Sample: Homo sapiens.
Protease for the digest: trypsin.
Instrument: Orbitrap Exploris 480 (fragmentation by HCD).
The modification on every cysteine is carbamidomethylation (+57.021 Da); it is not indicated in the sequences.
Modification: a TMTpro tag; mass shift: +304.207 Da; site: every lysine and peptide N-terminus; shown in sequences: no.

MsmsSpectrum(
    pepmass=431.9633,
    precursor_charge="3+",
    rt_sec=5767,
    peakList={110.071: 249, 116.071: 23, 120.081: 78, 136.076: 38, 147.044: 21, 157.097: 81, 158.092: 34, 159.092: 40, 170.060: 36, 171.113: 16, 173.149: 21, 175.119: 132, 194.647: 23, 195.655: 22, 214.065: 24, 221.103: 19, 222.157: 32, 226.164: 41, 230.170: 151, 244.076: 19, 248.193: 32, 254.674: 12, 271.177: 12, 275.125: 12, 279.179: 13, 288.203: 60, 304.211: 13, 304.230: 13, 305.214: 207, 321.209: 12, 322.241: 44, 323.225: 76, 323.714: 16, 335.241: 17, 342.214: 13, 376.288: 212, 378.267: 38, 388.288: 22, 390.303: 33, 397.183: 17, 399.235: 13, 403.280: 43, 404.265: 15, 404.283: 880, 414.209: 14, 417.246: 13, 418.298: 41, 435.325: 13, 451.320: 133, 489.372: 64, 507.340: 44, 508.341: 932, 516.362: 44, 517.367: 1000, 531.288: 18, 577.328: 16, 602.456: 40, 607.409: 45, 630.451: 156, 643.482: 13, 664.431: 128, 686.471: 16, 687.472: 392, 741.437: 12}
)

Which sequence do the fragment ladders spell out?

The neutral mass is 1292.868 Da for the 3+ precursor at m/z 431.9633.

From the C-terminus, the y series, with water plus one proton (19.018) as its origin:
y1 451.320: +432.302 = K(+304.21)
y2 508.341: +57.021 = G
y3 607.409: +99.068 = V
y4 664.431: +57.022 = G
Subtracting the last y ion from MH+: 629.44 = a gap, left open

b ladder, starting at 1.007 for a proton, read from the N-terminus:
b1 404.283: +403.276 = V with the terminal +304.21
b2 517.367: +113.084 = L/I
b3 630.451: +113.084 = L/I
b4 687.472: +57.021 = G
(MH+ - H2O) less the final b ion: 588.39 = maybe K(+304.21) + R; order not shown

This spectrum was matched to VLIGVGK, which has a computed mass of 1292.868 Da. Telling L from I takes more than these masses.

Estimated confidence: 98%
Peak identities: 517.37 b2 | 508.34 y2 | 404.28 b1 | 687.47 b4 | 376.29 a1 | 305.21 tag ion | 630.45 b3 | 451.32 y1 | 664.43 y4 | 157.10 int(GV) | 489.37 a2 | 607.41 y3 | 226.16 y1 2+ | 602.46 a3 | 171.11 int(IG) | 304.21 y3 2+ | 254.67 y2 2+